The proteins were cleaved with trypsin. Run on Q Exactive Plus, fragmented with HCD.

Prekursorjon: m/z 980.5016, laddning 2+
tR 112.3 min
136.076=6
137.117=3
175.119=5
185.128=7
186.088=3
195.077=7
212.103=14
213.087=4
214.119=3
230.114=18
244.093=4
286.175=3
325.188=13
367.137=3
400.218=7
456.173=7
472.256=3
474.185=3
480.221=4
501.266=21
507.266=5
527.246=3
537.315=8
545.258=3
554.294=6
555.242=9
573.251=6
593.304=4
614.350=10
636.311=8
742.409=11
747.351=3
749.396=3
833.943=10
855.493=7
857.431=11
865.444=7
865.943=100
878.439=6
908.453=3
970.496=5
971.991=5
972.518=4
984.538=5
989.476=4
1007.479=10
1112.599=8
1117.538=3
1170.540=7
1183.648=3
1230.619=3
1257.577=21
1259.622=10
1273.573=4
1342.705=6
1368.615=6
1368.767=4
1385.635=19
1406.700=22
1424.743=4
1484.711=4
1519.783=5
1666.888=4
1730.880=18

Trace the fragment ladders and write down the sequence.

The 2+ precursor at m/z 980.5016 corresponds to a neutral mass of 1958.989 Da.

y-ion series, C-terminus onward, starting at 19.018 (water plus a proton):
y1 185.128: +166.110 = R(+10.01)
y2 286.175: +101.047 = T
y3 400.218: +114.043 = N
y4 501.266: +101.048 = T
y5 614.350: +113.084 = L/I
y6 742.409: +128.059 = Q
y7 855.493: +113.084 = L/I
y8 984.538: +129.045 = E
y9 1112.599: +128.061 = Q
y10 1259.622: +147.023 = M(+15.99)
y11 1406.700: +147.078 = F
y12 1519.783: +113.083 = L/I
y14 1730.880: +211.097 = a gap (could be N + P, in either order)
Remainder from the last y ion to MH+: 229.12 = a gap (could be Q + T, in either order)

b ions, from the N-terminus, starting at a proton (1.007):
b2 230.114: +229.107 = a gap (could be Q + T, in either order)
b 554.294: +324.180 = a stretch of undetermined residues

That gives <229.107><211.097>LFM(ox)QELQLTNTR(+10); these steps do not settle the rest. Leu and Ile weigh the same, so both are written L.

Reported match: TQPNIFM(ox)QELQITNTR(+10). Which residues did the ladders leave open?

229.107 Da is TQ, whose residues add up to 229.106.
211.097 Da is PN, whose residues add up to 211.096.
The peptide's calculated mass is 1958.976 Da.

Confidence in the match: near certain
Fragment annotation:
m/z 185.128: y1
m/z 212.103: b2-18
m/z 213.087: b2-17
m/z 230.114: b2
m/z 286.175: y2
m/z 325.188: internal PNI
m/z 400.218: y3
m/z 472.256: internal PNIF
m/z 501.266: y4
m/z 554.294: b5
m/z 614.350: y5
m/z 742.409: y6
m/z 747.351: internal PNIFM(ox)Q
m/z 833.943: y14-64^2
m/z 855.493: y7
m/z 857.431: y14-17^2
m/z 865.943: y14^2
m/z 971.991: precursor-17^2
m/z 984.538: y8
m/z 1112.599: y9
m/z 1259.622: y10
m/z 1342.705: y11-64
m/z 1406.700: y11
m/z 1519.783: y12
m/z 1666.888: y14-64
m/z 1730.880: y14